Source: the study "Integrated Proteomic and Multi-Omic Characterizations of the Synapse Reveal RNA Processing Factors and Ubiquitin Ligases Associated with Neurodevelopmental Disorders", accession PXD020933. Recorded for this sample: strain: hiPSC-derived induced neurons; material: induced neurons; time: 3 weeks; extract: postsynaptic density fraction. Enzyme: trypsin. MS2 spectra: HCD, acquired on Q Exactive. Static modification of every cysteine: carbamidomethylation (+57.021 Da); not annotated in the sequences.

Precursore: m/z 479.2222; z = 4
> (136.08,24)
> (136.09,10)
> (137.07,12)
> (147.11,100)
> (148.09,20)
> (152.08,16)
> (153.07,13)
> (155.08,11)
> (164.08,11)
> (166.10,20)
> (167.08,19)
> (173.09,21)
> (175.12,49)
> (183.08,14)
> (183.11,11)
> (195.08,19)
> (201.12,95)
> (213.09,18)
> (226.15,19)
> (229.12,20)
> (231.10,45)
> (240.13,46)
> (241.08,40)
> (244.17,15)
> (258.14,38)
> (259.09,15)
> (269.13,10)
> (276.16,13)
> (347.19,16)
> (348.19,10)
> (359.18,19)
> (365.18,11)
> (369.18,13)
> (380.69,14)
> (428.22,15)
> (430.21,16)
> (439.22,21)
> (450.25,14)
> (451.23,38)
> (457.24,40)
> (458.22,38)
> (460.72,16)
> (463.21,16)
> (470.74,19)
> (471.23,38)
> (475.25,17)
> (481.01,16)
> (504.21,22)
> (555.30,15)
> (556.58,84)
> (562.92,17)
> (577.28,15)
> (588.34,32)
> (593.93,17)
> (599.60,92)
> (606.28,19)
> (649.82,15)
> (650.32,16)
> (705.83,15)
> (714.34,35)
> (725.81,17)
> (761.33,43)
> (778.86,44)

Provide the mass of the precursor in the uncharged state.
(m/z − 1.00728) × 4 = 1912.860 Da.

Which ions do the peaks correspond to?
147.11 y1, 276.16 y2, 347.19 y3, 475.25 y4, 588.34 y5, 649.82 y10^2+, 714.34 y11^2+, 778.86 y12^2+, 229.12 b2, 258.14 y2-H2O, 457.24 y4-H2O, 458.22 y4-NH3, 705.83 y11-NH3^2+, 201.12 a2, 450.25 internal HLQA

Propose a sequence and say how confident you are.
#1 VEEEEERCQHLQAEK [99%]

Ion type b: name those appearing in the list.
b2.